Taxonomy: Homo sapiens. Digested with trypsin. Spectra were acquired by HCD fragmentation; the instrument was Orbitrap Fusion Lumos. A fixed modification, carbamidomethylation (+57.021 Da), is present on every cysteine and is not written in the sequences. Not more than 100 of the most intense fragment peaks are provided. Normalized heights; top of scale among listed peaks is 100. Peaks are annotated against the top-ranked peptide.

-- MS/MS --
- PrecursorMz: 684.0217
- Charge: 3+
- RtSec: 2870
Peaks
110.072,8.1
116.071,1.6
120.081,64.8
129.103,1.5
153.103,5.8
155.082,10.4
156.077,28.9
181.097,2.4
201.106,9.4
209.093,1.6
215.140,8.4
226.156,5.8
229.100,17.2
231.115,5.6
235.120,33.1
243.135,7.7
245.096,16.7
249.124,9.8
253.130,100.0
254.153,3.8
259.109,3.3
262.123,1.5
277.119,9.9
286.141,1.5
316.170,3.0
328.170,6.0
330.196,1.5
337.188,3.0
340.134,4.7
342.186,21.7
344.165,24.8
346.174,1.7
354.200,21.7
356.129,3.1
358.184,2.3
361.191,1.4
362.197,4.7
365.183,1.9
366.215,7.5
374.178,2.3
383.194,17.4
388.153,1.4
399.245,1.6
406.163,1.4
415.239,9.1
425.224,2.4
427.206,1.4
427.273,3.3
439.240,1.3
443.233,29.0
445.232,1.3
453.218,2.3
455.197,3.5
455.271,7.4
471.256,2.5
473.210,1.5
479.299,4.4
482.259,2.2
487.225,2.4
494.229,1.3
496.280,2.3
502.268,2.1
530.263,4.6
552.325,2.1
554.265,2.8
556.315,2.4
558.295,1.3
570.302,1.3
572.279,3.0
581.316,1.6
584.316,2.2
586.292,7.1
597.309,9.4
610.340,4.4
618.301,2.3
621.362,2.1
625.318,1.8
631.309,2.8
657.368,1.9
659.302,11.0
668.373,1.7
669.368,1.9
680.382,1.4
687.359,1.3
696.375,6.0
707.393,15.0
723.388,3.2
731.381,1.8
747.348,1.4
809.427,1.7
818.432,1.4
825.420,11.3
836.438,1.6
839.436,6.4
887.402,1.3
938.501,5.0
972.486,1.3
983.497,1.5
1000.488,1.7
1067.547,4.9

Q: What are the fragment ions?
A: y1+ at 156.08; y2+ at 253.13; y3+ at 366.22; y4+ at 479.30; y5+ at 610.34; y6+ at 707.39; y6++ at 354.20; y7+ at 836.44; y8+ at 983.50; b2+ at 243.14; b4+ at 487.23; b5+ at 586.29; b8+ at 839.44; b9+ at 938.50; b10+ at 1067.55; y2-H2O+ at 235.12; y7-H2O+ at 818.43; y10-H2O++ at 597.31; b6-CH4SO+ at 621.36; a2+ at 215.14; a5+ at 558.30; internal PG at 155.08; internal PM-CO at 201.11; internal PM at 229.10; internal PM[+15.9949] at 245.10; internal EF-CO at 249.12; internal VPG at 254.15; internal EF-H2O at 259.11; internal EF at 277.12; internal GVE at 286.14; internal PML at 342.19; internal PM[+15.9949]V at 344.17; internal PGVE at 383.19; internal EFE-H2O at 388.15; internal EFE at 406.16; internal PM[+15.9949]VV at 443.23; internal PMLI at 455.27; internal EPM[+15.9949]V at 473.21; internal PGVEF at 530.26; internal PMLIP at 552.33; internal PGVEFE at 659.30; imm. H at 110.07; imm. F at 120.08

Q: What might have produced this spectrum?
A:
1) IEPM[+15.9949]VVPGVEFEPMLIPH | 0.90
2) IEPMVVP[+15.9949]GVEFEPMLIPH | 0.05
The site of the modification is ambiguous.

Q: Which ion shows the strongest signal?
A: The ion y2+ accounts for m/z 253.130: the last 2 residues (PH), charge 1+.

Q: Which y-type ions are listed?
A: y1, y2, y3, y4, y5, y6, y7 and y8.